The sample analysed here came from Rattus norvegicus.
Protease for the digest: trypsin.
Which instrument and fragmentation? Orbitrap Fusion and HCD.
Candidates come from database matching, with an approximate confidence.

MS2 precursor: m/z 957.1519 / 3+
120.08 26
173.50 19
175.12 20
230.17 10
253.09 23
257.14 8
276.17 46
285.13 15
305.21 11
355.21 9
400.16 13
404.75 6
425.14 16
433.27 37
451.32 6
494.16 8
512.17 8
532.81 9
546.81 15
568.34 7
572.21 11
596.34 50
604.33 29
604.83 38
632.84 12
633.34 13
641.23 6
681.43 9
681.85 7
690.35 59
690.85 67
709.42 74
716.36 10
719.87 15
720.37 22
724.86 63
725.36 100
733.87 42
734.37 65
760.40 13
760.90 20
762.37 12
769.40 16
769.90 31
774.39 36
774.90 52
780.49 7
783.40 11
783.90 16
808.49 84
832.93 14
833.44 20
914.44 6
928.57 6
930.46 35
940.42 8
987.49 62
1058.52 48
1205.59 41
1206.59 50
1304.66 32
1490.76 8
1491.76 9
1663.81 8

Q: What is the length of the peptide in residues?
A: A total of 24 residues.

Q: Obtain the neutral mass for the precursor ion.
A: The calculation (m/z − 1.00728) × 3 returns 2868.434 Da.

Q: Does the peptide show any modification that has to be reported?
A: Yes (a TMTpro tag on the N-terminus).

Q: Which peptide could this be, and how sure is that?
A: {"[+304.2071]-QYLVFHDGDSVVFAGPAGNSVETR": "99%"}

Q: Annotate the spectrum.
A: [(725.36, "b(10)-H2O++ iso1"), (808.49, "b(4)"), (709.42, "b(3)"), (690.85, "b(9)++ iso1"), (734.37, "b(10)++ iso1"), (724.86, "b(10)-H2O++"), (987.49, "y(10)"), (690.35, "b(9)++"), (774.90, "b(11)-H2O++ iso1"), (596.34, "b(2)"), (1206.59, "y(12) iso1"), (1058.52, "y(11)"), (276.17, "y(2)"), (733.87, "b(10)++"), (1205.59, "y(12)"), (604.83, "b(7)++ iso1"), (433.27, "b(1)"), (774.39, "b(11)-H2O++"), (930.46, "y(9)"), (1304.66, "y(13)"), (604.33, "b(7)++"), (120.08, "imm(F)"), (253.09, "HD internal"), (833.44, "b(12)++ iso1"), (175.12, "y(1)"), (425.14, "HDGD internal"), (783.90, "b(11)++ iso1"), (285.13, "FH internal"), (546.81, "b(6)++"), (832.93, "b(12)++"), (400.16, "FHD internal"), (633.34, "b(8)++ iso1"), (632.84, "b(8)++"), (762.37, "y(7)"), (783.40, "b(11)++"), (305.21, "cleaved tag"), (681.43, "a(3)"), (1491.76, "y(15) iso1"), (1490.76, "y(15)"), (257.14, "FH-CO internal"), (780.49, "a(4)"), (568.34, "a(2)")]